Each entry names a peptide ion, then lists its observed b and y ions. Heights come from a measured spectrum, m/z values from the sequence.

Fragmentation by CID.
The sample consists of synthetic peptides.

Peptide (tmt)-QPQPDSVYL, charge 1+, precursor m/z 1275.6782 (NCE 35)
358.229	7	b1
455.282	2	b2
583.340	43	b3
596.293	4	y5
693.345	38	y6
795.420	96	b5
821.404	3	y7
882.452	32	b6
918.457	100	y8
981.520	95	b7
1144.584	80	b8

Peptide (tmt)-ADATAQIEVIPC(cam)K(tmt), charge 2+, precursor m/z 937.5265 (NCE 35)
376.276	23	y1
416.234	15	b2
487.271	6	b3
536.306	4	y2
544.323	2	y7^2
588.319	8	b4
633.359	100	y3
659.356	8	b5
746.443	23	y4
787.415	15	b6
845.512	13	y5
900.499	19	b7
974.554	11	y6
1029.541	15	b8
1087.638	9	y7
1128.610	32	b9
1215.697	8	y8
1241.694	58	b10
1286.734	6	y9
1387.782	4	y10
1458.819	8	y11
1498.777	8	b12

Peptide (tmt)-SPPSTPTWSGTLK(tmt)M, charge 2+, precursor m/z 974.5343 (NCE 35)
317.202	4	b1
507.316	4	y2
598.340	2	b4
620.400	2	y3
625.344	1	y9^2
699.387	7	b5
721.448	2	y4
767.910	3	y12^2
778.469	5	y5
816.437	100	y13^2
865.501	8	y6
897.488	2	b7
900.009	12	b13^2
1051.581	3	y7
1083.567	2	b8
1152.628	2	y8
1170.599	1	b9
1249.681	21	y9
1350.729	3	y10
1437.761	2	y11
1441.752	1	b12
1534.814	3	y12
1631.866	12	y13

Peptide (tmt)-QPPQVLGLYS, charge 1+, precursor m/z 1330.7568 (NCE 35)
680.393	5	b4
779.461	12	b5
876.483	1	y8
892.545	15	b6
949.567	9	b7
973.535	100	y9
1062.651	25	b8
1225.714	31	b9

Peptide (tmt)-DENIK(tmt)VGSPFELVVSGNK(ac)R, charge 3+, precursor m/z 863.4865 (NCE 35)
302.164	2	y5^2
345.197	22	b1
401.233	2	y7^2
457.775	3	y8^2
459.267	4	y3
474.240	14	b2
516.289	35	y4
529.816	75	b5^2
579.350	44	b6^2
588.283	25	b3
603.321	41	y5
607.861	44	b7^2
644.356	6	y11^2
651.377	75	b8^2
687.872	8	y12^2
699.903	8	b9^2
701.367	20	b4
702.389	69	y6
716.383	4	y13^2
765.917	16	y14^2
773.438	32	b10^2
801.458	50	y7
837.959	100	b11^2
894.501	76	b12^2
914.542	38	y8
944.035	78	b13^2
993.569	33	b14^2
1001.088	8	y16^2
1037.085	5	b15^2
1043.584	20	y9
1058.625	42	b5
1065.596	4	b16^2
1122.617	19	b17^2
1157.693	6	b6
1190.653	8	y10
1207.670	28	b18^2
1214.714	5	b7
1287.706	29	y11
1301.747	10	b8
1374.738	4	y12
1398.799	1	b9
1431.759	14	y13
1530.828	4	y14

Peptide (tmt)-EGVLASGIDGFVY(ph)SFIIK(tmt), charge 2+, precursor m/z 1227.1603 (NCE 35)
376.276	12	y1
416.234	2	b2
489.360	10	y2
515.303	9	b3
602.444	5	y3
628.387	10	b4
699.424	10	b5
749.512	4	y4
786.456	5	b6
834.436	2	y12^2
836.544	5	y5
843.477	7	b7
877.952	2	y13^2
913.471	2	y14^2
956.561	12	b8
970.013	1	y15^2
1019.547	2	y16^2
1071.588	65	b9
1079.574	9	y6
1128.610	5	b10
1178.642	100	y7
1275.678	4	b11
1325.711	3	y8
1374.747	6	b12
1382.732	49	y9
1497.759	8	y10
1610.843	3	y11
1617.776	2	b13
1667.865	6	y12
1754.897	9	y13
1825.934	5	y14
1939.018	3	y15
1964.961	3	b16

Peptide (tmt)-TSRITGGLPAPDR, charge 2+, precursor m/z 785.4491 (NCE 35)
508.309	4	b8^2
555.289	15	y5
556.835	4	b9^2
574.351	8	b3
592.353	8	b10^2
620.344	4	y12^2
687.435	4	b4
698.393	96	b12^2
725.394	19	y7
883.463	8	y9
996.547	8	y10
1015.610	12	b8
1183.700	12	b10
1395.779	100	b12

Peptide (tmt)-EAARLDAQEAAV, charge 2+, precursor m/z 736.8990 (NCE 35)
359.213	4	b1
430.250	2	b2
443.253	26	b6^2
478.772	3	b7^2
486.759	2	y9^2
501.287	6	b3
542.801	15	b8^2
557.796	1	y11^2
588.299	2	y6
607.322	44	b9^2
642.841	100	b10^2
657.388	6	b4
678.359	78	b11^2
703.326	6	y7
770.472	2	b5
885.499	14	b6
956.536	2	b7
972.511	2	y9
1043.548	2	y10
1084.595	5	b8
1114.585	5	y11
1213.637	4	b9
1284.675	2	b10